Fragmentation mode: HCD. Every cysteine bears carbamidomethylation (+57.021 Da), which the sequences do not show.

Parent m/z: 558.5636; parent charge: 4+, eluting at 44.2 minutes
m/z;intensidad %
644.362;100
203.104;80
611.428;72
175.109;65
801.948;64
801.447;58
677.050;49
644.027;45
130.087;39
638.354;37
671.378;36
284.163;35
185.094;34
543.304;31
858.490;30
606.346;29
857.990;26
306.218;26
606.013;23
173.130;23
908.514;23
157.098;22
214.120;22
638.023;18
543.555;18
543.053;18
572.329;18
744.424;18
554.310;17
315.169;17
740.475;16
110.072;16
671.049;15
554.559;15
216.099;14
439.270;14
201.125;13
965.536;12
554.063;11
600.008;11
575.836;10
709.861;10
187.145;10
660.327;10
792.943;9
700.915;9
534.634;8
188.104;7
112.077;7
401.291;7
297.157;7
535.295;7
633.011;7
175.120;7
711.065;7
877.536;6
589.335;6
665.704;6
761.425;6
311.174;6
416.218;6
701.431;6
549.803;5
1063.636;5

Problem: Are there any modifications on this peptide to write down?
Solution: No modifications to list.

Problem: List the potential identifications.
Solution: TTVNTINSIHSSVHEPLLIR
Assignment confidence: 99%

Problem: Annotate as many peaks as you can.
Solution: y11^2 (644.36); b2 (203.10); y5 (611.43); a2 (175.11); y14^2 M+1 (801.95); y14^2 (801.45); y18^3 (677.05); y17^3 (644.03); b3-18 (284.16); b2-18 (185.09); y15^2 M+1 (858.49); y16^3 M+1 (606.35); y15^2 (857.99); y5^2 (306.22); y16^3 (606.01); int TV-28 (173.13); y16^2 (908.51); int VN (214.12); y15^3 (572.33); y13^2 (744.42); precursor-17^4 (554.31); int TVN (315.17); y6 (740.48); immonium H (110.07); precursor-17^4 M+1 (554.56); int NT (216.10); y7^2 (439.27); int TV (201.13); y17^2 (965.54); precursor-18^4 (554.06); y10^2 (575.84); y12^2 (700.92); y14^3 (534.63); int NT-28 (188.10); y3 (401.29); int TVN-18 (297.16); y1 (175.12); y7 (877.54); b4 (416.22); y9 (1063.64)

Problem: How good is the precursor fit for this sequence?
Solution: +8.2 ppm, based on a calculated m/z of 558.5590.

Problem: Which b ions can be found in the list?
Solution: b2 and b4.

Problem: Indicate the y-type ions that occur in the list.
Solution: y1, y3, y5, y6, y7, y9, y10, y11, y12, y13, y14, y15, y16, y17 and y18.

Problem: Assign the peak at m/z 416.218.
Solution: The ion observed at m/z 416.218 is b4. It represents the first 4 residues (TTVN), charge 1+.